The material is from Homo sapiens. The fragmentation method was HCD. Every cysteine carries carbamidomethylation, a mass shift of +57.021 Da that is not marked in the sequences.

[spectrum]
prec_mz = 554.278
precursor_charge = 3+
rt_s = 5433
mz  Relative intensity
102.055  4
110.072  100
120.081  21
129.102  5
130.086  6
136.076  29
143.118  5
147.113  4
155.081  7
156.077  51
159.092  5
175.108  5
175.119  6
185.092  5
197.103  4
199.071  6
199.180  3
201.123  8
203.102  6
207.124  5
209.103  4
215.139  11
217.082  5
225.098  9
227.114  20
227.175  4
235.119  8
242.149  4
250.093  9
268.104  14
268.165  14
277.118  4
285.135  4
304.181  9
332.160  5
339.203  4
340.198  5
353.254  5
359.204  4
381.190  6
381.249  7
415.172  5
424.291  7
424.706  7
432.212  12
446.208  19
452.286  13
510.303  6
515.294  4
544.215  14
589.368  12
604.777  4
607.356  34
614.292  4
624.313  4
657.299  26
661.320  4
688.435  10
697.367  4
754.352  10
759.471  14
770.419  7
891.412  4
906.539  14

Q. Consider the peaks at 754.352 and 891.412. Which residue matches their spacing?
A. The separation is 137.060, consistent with histidine (H) at residue mass 137.059.

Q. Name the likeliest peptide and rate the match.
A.
  (carb)-SHFELPHYPGLLAH | 0.99

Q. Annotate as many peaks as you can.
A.
y1	156.077
y2	227.114
y3	340.198
y5	510.303
y6	607.356
y6++	304.181
y7	770.419
y12++	697.367
b2	268.104
b3	415.172
b4	544.215
b5	657.299
b6	754.352
b7	891.412
b7++	446.208
b10++	604.777
b11++	661.320
y2-H2O	209.103
b2-H2O	250.093
internal-PG	155.081
internal-LL-CO	199.180
internal-PH-CO	207.124
internal-LL	227.175
internal-PH	235.119
internal-PGL	268.165
internal-FE	277.118
internal-HF	285.135
internal-PGLL	381.249
internal-PGLLA	452.286
immonium E	102.055
immonium H	110.072
immonium F	120.081
immonium Y	136.076